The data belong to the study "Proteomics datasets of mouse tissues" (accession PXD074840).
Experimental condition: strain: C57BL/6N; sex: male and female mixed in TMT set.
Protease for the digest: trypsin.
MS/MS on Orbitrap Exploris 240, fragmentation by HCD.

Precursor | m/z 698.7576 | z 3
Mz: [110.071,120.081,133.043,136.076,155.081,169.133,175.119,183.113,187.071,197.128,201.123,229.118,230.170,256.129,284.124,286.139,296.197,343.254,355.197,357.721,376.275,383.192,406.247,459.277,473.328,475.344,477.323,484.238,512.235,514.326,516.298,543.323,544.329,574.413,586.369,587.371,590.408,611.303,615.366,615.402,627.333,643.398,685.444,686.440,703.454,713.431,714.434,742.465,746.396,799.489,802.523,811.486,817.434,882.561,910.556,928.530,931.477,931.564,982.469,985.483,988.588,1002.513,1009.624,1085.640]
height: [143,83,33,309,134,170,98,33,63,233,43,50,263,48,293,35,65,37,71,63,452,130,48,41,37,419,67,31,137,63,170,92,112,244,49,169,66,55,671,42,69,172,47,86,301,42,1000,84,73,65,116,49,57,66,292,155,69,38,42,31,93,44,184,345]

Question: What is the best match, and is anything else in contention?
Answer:
#1 (tmt)-GTAGVVPVVPGEVEVVK(tmt) (confidence 99%)

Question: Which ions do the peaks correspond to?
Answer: 155.081: int(PG), 169.133: int(VP-CO), 187.071: int(GE), 197.128: int(VP), 201.123: int(EV-CO), 229.118: int(EV), 230.170: tag ion, 284.124: int(PGE), 286.139: int(GEV), 296.197: int(VVP), 376.275: y1, 383.192: int(VPGE), 459.277: b3, 475.344: y2, 512.235: int(PGEVE), 516.298: b4, 543.323: y8++, 574.413: y3, 587.371: a5, 611.303: int(PGEVEV), 615.366: b5, 685.444: y4-H2O, 686.440: a6, 703.454: y4, 714.434: b6, 802.523: y5, 811.486: b7, 882.561: a8, 910.556: b8, 931.564: y6, 988.588: y7, 1009.624: b9, 1085.640: y8

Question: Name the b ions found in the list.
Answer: b3, b4, b5, b6, b7, b8 and b9.

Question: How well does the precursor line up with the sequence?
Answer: Calc. m/z 698.7573, error +0.4 ppm.

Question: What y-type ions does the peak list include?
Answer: y1, y2, y3, y4, y5, y6, y7 and y8.